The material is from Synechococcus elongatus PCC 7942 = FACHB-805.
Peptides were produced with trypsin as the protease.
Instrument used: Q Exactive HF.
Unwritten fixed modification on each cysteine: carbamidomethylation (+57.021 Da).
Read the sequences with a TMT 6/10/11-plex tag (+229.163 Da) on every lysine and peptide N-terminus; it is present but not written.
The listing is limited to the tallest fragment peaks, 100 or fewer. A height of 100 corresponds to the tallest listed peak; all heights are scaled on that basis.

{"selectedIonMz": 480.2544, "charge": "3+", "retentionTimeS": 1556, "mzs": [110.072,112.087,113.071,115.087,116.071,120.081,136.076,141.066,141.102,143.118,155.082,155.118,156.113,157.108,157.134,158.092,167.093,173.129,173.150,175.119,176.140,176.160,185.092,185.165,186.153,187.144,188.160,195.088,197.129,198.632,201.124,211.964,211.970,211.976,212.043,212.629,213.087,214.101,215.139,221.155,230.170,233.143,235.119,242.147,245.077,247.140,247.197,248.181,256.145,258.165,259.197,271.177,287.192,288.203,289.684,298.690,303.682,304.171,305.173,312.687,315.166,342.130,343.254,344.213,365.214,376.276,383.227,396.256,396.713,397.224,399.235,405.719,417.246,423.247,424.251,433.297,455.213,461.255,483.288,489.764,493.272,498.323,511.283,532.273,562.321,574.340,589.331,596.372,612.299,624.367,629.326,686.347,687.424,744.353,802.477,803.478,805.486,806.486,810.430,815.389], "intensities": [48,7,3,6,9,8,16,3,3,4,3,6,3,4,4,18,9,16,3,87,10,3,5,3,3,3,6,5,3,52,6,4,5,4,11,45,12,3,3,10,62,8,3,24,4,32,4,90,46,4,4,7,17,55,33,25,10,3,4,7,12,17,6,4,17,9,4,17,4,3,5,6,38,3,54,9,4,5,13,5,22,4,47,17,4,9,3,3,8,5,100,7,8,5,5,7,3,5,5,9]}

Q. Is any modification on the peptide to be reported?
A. No modifications to list.

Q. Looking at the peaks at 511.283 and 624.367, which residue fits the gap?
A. The peaks are 113.084 apart, matching leucine or isoleucine (L/I) with residue mass 113.084.

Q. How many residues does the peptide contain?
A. Peptide length = 11 residues.

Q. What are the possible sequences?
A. GHSLADPDELR (99%)

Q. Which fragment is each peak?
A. 175.119 [y1], 288.203 [y2], 417.246 [y3], 532.273 [y4], 629.326 [y5], 315.166 [y5²⁺], 744.353 [y6], 815.389 [y7], 287.192 [b1], 424.251 [b2], 212.629 [b2²⁺], 511.283 [b3], 256.145 [b3²⁺], 624.367 [b4], 312.687 [b4²⁺], 810.430 [b6], 405.719 [b6²⁺], 157.108 [y1-H2O], 158.092 [y1-NH3], 271.177 [y2-NH3], 399.235 [y3-H2O], 612.299 [y5-NH3], 493.272 [b3-H2O], 247.140 [b3-H2O²⁺], 303.682 [b4-H2O²⁺], 396.713 [b6-H2O²⁺], 259.197 [a1], 396.256 [a2], 483.288 [a3], 596.372 [a4], 173.129 [int SL-CO], 185.092 [int DP-CO], 201.124 [int SL], 213.087 [int DP], 245.077 [int DE], 342.130 [int PDE], 455.213 [int PDEL], 110.072 [imm(H)], 112.087 [imm(R-NH3)], 230.170 [whole tag]

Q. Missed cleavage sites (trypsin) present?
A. Missed cleavages: none.